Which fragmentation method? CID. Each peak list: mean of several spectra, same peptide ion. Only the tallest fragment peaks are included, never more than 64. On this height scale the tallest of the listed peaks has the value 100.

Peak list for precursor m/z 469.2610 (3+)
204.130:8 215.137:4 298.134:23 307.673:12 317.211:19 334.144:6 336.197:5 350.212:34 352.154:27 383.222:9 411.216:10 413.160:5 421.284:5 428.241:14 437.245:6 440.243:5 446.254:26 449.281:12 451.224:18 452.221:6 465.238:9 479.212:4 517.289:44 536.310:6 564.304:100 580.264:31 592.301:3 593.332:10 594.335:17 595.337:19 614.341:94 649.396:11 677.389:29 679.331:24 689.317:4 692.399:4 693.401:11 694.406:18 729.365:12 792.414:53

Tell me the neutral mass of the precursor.
1404.761 Da, the result of (m/z minus 1.00728) times 3.

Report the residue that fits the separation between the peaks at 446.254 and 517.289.
They sit 71.035 apart, and that matches alanine (A) (residue mass 71.037).

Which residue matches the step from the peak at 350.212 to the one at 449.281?
The difference is 99.069, which corresponds to valine (V), residue mass 99.068.

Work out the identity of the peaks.
204.130 [y2 +GK], 317.211 [y3 +I], 446.254 [y4 +E], 517.289 [y5 +A], 614.341 [y6 +P], 307.673 [y6^2], 729.365 [y7 +D], 350.212 [b3 +IVH], 449.281 [b4 +V], 564.304 [b5 +D], 677.389 [b6 +I], 792.414 [b7 +D], 428.241 [y4-18], 421.284 [a4], 536.310 [a5], 649.396 [a6], 298.134 [internal PAE], 336.197 [internal VHV], 352.154 [internal HVD], 411.216 [internal PAEI], 413.160 [internal DPAE], 451.224 [internal VHVD], 465.238 [internal HVDI], 452.221 [internal VHVD+i]

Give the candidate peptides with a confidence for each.
IVHVDIDPAEIGK
Estimated probability: 99%

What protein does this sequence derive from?
Acetolactate synthase 1, chloroplastic (ALS1, Q41768), residues 359 to 371.

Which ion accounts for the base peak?
Ion b5 is the peak at m/z 564.304: the first 5 residues (IVHVD), charge 1+.

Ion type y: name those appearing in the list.
y2, y3, y4, y5, y6 and y7.

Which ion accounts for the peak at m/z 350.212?
The m/z 350.212 peak is b3, meaning the first 3 residues (IVH), charge 1+.